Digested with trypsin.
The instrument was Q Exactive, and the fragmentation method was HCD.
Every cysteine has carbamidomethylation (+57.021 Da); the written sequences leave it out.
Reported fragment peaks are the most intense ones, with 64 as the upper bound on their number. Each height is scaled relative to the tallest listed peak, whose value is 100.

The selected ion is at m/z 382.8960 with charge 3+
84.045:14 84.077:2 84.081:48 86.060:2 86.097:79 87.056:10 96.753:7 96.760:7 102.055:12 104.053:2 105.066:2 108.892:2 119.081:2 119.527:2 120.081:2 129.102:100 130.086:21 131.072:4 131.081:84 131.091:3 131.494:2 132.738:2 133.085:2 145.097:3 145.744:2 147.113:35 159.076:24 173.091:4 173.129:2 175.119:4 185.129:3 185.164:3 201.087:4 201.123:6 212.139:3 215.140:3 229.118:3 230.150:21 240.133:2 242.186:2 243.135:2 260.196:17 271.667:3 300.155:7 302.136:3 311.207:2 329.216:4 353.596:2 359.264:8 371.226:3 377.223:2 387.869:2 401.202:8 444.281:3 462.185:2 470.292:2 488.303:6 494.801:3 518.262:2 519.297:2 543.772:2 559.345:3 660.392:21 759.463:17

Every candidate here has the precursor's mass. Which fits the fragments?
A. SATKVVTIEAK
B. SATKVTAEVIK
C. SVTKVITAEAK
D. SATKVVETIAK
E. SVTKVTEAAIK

B, i.e. SATKVTAEVIK. The b and y ions that match come to 6 for A, 10 for B, 1 for C, 6 for D and 2 for E.

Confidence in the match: almost certain, 99%
Peaks accounted for:
84.045	imm(E-H2O)
84.081	imm(K-NH3)
86.097	imm(L/I)
102.055	imm(E)
129.102	y1-H2O
130.086	y1-NH3
131.081	a2
131.091	y1-NH3 iso1
145.097	internal AT-CO
147.113	y1
159.076	b2
173.091	internal AT
173.129	internal VT-CO
201.087	internal AE
201.123	internal VT
212.139	internal TK-H2O
229.118	internal EV
230.150	internal TK
242.186	y2-H2O
260.196	y2
271.667	y5-NH3++
300.155	internal AEV
302.136	internal TAE
311.207	internal TKV-H2O
329.216	internal TKV
359.264	y3
371.226	y7-H2O++
377.223	precursor-NH3+++
401.202	internal VTAE
444.281	y8++
470.292	y4-H2O
488.303	y4
494.801	y9++
559.345	y5
660.392	y6
759.463	y7